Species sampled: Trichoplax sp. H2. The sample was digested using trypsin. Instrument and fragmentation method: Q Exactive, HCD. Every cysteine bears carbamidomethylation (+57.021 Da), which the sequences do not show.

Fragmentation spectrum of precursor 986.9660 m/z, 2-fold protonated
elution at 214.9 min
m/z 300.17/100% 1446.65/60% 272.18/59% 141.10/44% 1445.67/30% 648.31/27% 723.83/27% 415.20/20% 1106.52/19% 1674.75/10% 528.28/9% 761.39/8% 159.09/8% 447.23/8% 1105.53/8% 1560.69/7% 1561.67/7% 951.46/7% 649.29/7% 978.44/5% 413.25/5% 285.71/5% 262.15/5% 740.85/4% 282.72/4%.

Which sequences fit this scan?
  IWLDPNETNEISNANSR [strong]

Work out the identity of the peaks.
159.09: Imm-W, 262.15: y(2), 272.18: a(2), 300.17: b(2), 413.25: b(3), 415.20: int WLD, 447.23: y(4), 528.28: b(4), 648.31: y(6), 761.39: y(7), 951.46: b(8)-18, 978.44: prec-17(2+), 1105.53: y(10), 1445.67: y(13), 1560.69: y(14)